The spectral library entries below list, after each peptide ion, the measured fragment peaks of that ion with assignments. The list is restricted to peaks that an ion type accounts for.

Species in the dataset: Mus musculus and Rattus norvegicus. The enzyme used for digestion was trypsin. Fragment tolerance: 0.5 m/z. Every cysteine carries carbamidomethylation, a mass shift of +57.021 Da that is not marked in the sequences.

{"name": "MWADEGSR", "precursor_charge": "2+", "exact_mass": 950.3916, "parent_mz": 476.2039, "peak_mz": [175.2,290.1,318.1,319.2,389.2,430.3,448.3,504.3,563.3,634.3,820.4], "I": [38,270,279,42,81,42,191,38,203,999,166], "ion": ["y1","a2","b2","y3","b3","y4-H2O","y4","b4","y5","y6","y7"]}
Match confidence: 99%

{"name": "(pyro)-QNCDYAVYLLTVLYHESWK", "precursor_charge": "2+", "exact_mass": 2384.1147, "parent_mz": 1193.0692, "peak_mz": [386.2,420.3,484.0,501.1,502.1,549.3,636.3,664.2,665.2,686.4,687.4,717.3,735.2,736.3,816.3,834.3,835.3,849.4,850.4,861.6,943.3,962.5,963.5,997.3,998.4,1061.5,1062.6,1110.5,1111.5,1144.7,1162.6,1163.6,1223.6,1257.7,1275.7,1276.7,1324.8,1370.8,1388.8,1389.8,1405.6,1533.9,1551.8,1552.8,1650.9,1652.0,1722.0,1723.0,1966.0], "I": [78,50,36,569,51,77,194,573,113,164,46,77,974,193,99,841,180,365,101,45,163,704,227,438,183,373,119,191,94,57,886,394,74,60,624,331,45,58,592,312,188,55,999,596,242,214,138,92,42], "ion": ["b3","y3","b4-NH3","b4","b4 13C","y4","a5","b5","b5 13C","y5","y5 13C","b6-H2O","b6","b6 13C","b7-H2O","b7","b7 13C","y6","y6 13C","y14^2","y15^2","y7","y7 13C","b8","b8 13C","y8","y8 13C","b9","b9 13C","y9-H2O","y9","y9 13C","b10","y10-H2O","y10","y10 13C","b11","y11-H2O","y11","y11 13C","b12-H2O","y12-H2O","y12","y12 13C","y13","y13 13C","y14","y14 13C","b16"]}
Match confidence: 99%